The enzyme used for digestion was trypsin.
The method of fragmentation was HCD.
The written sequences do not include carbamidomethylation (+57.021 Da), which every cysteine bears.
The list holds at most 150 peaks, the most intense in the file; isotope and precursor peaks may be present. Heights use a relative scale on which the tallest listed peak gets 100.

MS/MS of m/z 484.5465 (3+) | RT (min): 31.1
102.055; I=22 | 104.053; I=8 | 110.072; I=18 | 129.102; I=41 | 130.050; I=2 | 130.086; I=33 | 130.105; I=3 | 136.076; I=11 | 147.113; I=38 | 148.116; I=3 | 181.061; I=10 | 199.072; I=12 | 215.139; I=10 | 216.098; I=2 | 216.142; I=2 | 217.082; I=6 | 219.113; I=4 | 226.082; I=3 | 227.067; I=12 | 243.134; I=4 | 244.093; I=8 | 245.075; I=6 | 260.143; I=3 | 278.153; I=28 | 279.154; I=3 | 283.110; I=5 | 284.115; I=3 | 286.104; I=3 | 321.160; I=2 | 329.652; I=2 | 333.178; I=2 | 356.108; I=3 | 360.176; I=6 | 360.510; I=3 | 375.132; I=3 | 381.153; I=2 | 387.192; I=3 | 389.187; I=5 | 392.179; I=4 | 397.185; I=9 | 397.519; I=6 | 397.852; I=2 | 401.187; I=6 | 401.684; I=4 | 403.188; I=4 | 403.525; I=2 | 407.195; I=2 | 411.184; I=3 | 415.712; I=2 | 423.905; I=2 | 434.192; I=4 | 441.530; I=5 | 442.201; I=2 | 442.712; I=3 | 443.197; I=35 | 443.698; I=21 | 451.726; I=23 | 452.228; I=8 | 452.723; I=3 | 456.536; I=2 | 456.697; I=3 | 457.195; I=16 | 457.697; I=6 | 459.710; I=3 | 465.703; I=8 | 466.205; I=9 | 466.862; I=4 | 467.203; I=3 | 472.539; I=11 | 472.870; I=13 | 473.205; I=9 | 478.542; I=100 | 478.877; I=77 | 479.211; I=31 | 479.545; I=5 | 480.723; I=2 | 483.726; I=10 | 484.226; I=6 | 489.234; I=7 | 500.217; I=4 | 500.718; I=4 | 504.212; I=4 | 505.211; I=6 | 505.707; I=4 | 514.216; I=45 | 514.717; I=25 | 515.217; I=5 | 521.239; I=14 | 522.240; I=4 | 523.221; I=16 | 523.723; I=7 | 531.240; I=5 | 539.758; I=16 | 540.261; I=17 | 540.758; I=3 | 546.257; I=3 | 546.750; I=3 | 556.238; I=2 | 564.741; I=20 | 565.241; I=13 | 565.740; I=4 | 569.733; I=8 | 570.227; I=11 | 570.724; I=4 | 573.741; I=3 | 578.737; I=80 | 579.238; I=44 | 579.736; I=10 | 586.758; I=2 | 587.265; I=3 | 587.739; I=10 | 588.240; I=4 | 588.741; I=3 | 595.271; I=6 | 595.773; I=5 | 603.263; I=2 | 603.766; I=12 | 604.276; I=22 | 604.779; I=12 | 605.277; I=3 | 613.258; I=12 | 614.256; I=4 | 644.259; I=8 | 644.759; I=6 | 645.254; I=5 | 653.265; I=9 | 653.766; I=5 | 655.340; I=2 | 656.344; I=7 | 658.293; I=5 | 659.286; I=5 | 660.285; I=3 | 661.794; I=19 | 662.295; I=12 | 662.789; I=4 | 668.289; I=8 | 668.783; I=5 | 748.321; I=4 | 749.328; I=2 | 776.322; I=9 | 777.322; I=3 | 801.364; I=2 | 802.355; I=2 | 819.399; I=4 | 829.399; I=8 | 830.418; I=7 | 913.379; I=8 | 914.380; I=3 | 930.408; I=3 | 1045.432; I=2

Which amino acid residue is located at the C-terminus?
Lysine [K].

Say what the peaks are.
y(1) +K	147.113
y(2) +M	278.153
y(3) +E	407.195
y(4) +N	521.239
y(5) +H	658.293
y(5)^2	329.652
y(6)^2 +Y	411.184
y(7)^2 +R	489.234
y(8)^2 +T	539.758
y(8)^3	360.176
y(9)^2 +E	604.276
y(9)^3	403.188
y(10)^2 +D	661.794
y(10)^3	441.530
b(2) +ED	245.075
b(8)	1045.432
b(8)^2	523.221
b(9)^2 +E	587.739
b(10)^2 +M	653.265
y(1)-H2O	129.102
y(1)-NH3	130.086
y(2)-H2O	260.143
y(3)-H2O	389.187
y(4)-NH3	504.212
y(7)-NH3^2	480.723
y(8)-NH3^2	531.240
y(9)-H2O^2	595.271
b(2)-H2O	227.067
b(3)-H2O	356.108
b(5)-H2O	613.258
b(6)-H2O	776.322
b(7)-H2O	913.379
b(7)-H2O^2	457.195
b(8)-H2O^2	514.216
b(9)-H2O^2	578.737
b(10)-H2O^2	644.259
a(1)	102.055
a(2)	217.082
prec-H2O^3	478.542
internal NE-CO	216.098
internal NE-H2O	226.082
internal NE	244.093
internal NEM	375.132
internal HNE	381.153
imm M	104.053
imm H	110.072
imm Y	136.076
y(1)-H2O iso1	130.105
y(1) iso1	148.116
y(2) iso1	279.154
y(8)^3 iso1	360.510
y(9)^3 iso1	403.525
b(7)-H2O^2 iso1	457.697
prec-H2O^3 iso1	478.877
prec-H2O^3 iso2	479.211
prec-H2O^3 iso3	479.545
b(8)-H2O^2 iso1	514.717
b(8)-H2O^2 iso2	515.217
y(4) iso1	522.240
b(8)^2 iso1	523.723
y(8)^2 iso1	540.261
y(8)^2 iso2	540.758
b(9)-H2O^2 iso1	579.238
b(9)-H2O^2 iso2	579.736
b(9)^2 iso1	588.240
b(9)^2 iso2	588.741
y(9)-H2O^2 iso1	595.773
y(9)^2 iso1	604.779
y(9)^2 iso2	605.277
b(5)-H2O iso1	614.256
b(10)-H2O^2 iso1	644.759
b(10)^2 iso1	653.766
y(10)^2 iso1	662.295
b(6)-H2O iso1	777.322
b(7)-H2O iso1	914.380

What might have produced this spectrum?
{"EDETRYHNEMK": 0.99}